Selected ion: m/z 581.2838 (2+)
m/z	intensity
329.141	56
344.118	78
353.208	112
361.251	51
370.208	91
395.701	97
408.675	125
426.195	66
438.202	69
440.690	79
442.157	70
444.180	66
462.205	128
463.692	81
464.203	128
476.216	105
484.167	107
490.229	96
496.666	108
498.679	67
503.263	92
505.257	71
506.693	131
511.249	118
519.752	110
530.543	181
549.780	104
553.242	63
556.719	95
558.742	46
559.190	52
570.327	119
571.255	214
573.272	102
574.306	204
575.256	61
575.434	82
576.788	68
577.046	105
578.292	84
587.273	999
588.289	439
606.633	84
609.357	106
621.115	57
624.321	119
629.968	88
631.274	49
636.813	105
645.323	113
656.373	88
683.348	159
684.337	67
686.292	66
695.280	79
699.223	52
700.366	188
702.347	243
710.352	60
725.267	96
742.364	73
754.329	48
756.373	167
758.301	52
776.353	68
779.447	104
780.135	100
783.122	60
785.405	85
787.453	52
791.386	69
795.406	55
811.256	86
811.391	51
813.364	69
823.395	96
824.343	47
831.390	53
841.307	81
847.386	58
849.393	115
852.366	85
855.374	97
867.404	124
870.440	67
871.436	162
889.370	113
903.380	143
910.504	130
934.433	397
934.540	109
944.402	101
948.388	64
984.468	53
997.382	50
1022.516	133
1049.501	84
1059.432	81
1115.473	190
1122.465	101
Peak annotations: 462.21 b(4), 490.23 y(4), 587.27 y(5), 683.35 y(6)-NH3, 700.37 y(6), 847.39 y(7), 870.44 y(8)-CH4SO, 934.43 y(8)
What it could be: {"LNSM(ox)LPEGER": "99%"}
Molecular formula: C47H80N14O18S
Matched intensity: 19%
Backbone bonds with an ion: 5 of 9
Residues whose order the peaks leave open: L1-N2, E7-R10

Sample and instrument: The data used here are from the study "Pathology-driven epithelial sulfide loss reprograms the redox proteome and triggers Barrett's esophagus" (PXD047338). The sample was prepared from Homo sapiens. Conditions of this sample: material: esophageal biopsy. Enzyme: trypsin. Mass spectrometer: timsTOF Pro 2.